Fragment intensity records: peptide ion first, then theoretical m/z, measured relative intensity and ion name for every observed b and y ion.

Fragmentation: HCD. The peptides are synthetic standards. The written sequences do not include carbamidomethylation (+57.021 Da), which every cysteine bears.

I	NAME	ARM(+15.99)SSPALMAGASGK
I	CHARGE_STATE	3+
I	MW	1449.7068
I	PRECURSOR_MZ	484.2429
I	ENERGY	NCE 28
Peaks
147.113|0.06 [y1]
204.134|0.09 [y2]
245.635|0.02 [y6++]
275.126|0.04 [b5++]
291.166|0.19 [y3]
311.155|0.09 [y7++]
323.652|0.18 [b6++]
359.171|0.17 [b7++]
362.203|0.07 [y4]
367.697|0.03 [y8++]
375.181|0.01 [b3]
415.713|0.22 [b8++]
419.225|0.61 [y5]
451.742|0.09 [y10++]
462.213|0.02 [b4]
481.233|0.06 [b9++]
490.262|1.00 [y6]
516.752|0.02 [b10++]
549.245|0.24 [b5]
621.302|0.78 [y7]
646.298|0.02 [b6]
690.342|0.02 [y14++]
717.335|0.83 [b7]
734.387|0.27 [y8]
805.424|0.08 [y9]
830.419|0.56 [b8]
902.476|0.06 [y10]
961.459|0.03 [b9]

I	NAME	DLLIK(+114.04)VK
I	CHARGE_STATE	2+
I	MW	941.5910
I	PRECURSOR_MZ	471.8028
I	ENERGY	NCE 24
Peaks
147.113|0.05 [y1]
229.118|0.71 [b2]
246.181|0.09 [y2]
342.202|0.41 [b3]
357.747|0.23 [y5++]
414.289|0.03 [y6++]
455.286|0.07 [b4]
488.319|0.58 [y3]
601.403|0.93 [y4]
697.424|0.03 [b5]
714.487|1.00 [y5]
796.493|0.02 [b6]

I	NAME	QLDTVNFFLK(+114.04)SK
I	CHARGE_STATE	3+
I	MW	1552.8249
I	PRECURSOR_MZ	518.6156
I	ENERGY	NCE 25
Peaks
147.113|0.03 [y1]
234.145|0.17 [y2]
238.645|0.01 [y3++]
242.150|0.03 [b2]
295.187|0.08 [y4++]
357.177|0.02 [b3]
368.721|0.15 [y5++]
442.255|0.10 [y6++]
458.225|0.09 [b4]
476.283|0.60 [y3]
499.277|0.10 [y7++]
548.811|0.06 [y8++]
557.293|0.10 [b5]
589.367|1.00 [y4]
599.335|0.05 [y9++]
656.848|0.10 [y10++]
671.336|0.31 [b6]
736.435|0.51 [y5]
818.404|0.16 [b7]
883.504|0.15 [y6]
965.473|0.03 [b8]
997.547|0.07 [y7]

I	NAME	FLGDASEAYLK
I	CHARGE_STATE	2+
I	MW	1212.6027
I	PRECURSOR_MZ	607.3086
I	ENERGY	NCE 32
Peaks
147.113|0.05 [y1]
260.197|0.05 [y2]
261.160|0.22 [b2]
318.181|0.03 [b3]
423.260|0.10 [y3]
433.208|0.02 [b4]
494.297|0.10 [y4]
623.340|0.04 [y5]
710.372|0.10 [y6]
781.409|0.17 [y7]
896.436|0.09 [y8]
953.457|1.00 [y9]
1066.542|0.12 [y10]

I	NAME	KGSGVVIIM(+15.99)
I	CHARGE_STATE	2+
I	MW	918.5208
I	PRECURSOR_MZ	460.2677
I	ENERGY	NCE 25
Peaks
166.053|1.00 [y1]
279.137|0.52 [y2]
321.203|0.02 [b7++]
377.745|0.01 [b8++]
392.221|0.06 [y3]
429.246|0.09 [b5]
491.290|0.03 [y4]
528.314|0.17 [b6]
641.398|0.45 [b7]
754.482|0.41 [b8]

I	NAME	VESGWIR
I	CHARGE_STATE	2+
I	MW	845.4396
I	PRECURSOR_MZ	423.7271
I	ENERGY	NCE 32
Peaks
175.119|0.15 [y1]
229.118|0.18 [b2]
288.203|0.07 [y2]
474.282|0.03 [y3]
531.304|0.10 [y4]
618.336|1.00 [y5]
747.378|0.38 [y6]

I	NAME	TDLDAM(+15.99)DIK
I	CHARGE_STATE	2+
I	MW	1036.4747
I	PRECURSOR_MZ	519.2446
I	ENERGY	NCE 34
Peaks
147.113|0.15 [y1]
217.082|1.00 [b2]
260.197|0.37 [y2]
330.166|0.05 [b3]
375.224|0.14 [y3]
411.207|0.03 [y7++]
445.193|0.03 [b4]
516.230|0.02 [b5]
522.259|0.13 [y4]
593.296|0.50 [y5]
708.323|0.93 [y6]
821.407|0.73 [y7]
936.434|0.20 [y8]

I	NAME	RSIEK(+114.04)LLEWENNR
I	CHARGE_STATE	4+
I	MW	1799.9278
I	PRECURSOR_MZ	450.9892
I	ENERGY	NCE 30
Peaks
175.119|0.17 [y1]
244.140|0.10 [b2]
266.627|0.02 [y4++]
289.162|0.15 [y2]
357.224|0.33 [b3]
359.667|0.06 [y5++]
364.706|0.13 [b5++]
403.205|1.00 [y3]
421.248|0.15 [b6++]
477.790|0.10 [b7++]
486.267|0.40 [b4]
532.247|0.71 [y4]
542.311|0.09 [b8++]
635.351|0.05 [b9++]
658.341|0.03 [y9++]
699.872|0.03 [b10++]
718.327|0.41 [y5]
728.405|0.21 [b5]
841.489|0.14 [b6]
847.369|0.14 [y6]
954.573|0.05 [b7]
960.453|0.06 [y7]
1083.616|0.05 [b8]